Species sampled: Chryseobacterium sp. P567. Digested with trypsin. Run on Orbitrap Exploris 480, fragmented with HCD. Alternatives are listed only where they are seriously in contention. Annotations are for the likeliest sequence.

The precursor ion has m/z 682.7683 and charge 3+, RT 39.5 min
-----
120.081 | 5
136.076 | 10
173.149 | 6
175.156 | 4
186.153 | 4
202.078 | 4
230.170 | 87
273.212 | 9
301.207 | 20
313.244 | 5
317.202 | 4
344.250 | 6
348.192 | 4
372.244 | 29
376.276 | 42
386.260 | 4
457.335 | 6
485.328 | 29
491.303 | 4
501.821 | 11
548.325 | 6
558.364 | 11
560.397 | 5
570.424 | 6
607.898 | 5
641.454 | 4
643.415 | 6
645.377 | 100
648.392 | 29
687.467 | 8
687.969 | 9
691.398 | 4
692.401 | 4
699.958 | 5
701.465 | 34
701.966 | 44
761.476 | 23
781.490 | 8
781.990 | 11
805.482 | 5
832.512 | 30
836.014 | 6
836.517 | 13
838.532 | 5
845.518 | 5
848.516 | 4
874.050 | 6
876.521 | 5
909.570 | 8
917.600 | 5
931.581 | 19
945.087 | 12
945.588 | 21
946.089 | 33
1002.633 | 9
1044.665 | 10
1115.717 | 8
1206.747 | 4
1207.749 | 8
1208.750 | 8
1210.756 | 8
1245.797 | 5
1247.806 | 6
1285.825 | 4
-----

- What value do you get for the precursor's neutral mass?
  2045.283 Da [(m/z − 1.00728) × 3].

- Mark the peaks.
  376.28 (y1 +K(tmt)) | 491.30 (y2 +D) | 548.33 (y3 +G) | 645.38 (y4 +P) | 1002.63 (y5 +K(tmt)) | 501.82 (y5(2+)) | 1115.72 (y6 +L) | 558.36 (y6(2+)) | 607.90 (y7(2+) +V) | 1285.83 (y8 +A) | 643.42 (y8(2+)) | 699.96 (y9(2+) +L) | 781.49 (y10(2+) +Y) | 301.21 (b1 +(tmt)-A) | 372.24 (b2 +A) | 485.33 (b3 +I) | 648.39 (b4 +Y) | 761.48 (b5 +L) | 832.51 (b6 +A) | 931.58 (b7 +V) | 1044.67 (b8 +L) | 701.47 (b9(2+) +K(tmt)) | 836.01 (b12(2+) +PGD) | 273.21 (a1) | 344.25 (a2) | 457.34 (a3) | 348.19 (internal AIY) | 641.45 (internal AVLK(tmt)) | 136.08 (imm Y) | 230.17 (cleaved tag) | 701.97 (b9(2+) isotope) | 781.99 (y10(2+) isotope)

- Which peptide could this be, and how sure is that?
  * (tmt)-AAIYLAVLK(tmt)PGDK(tmt), 0.99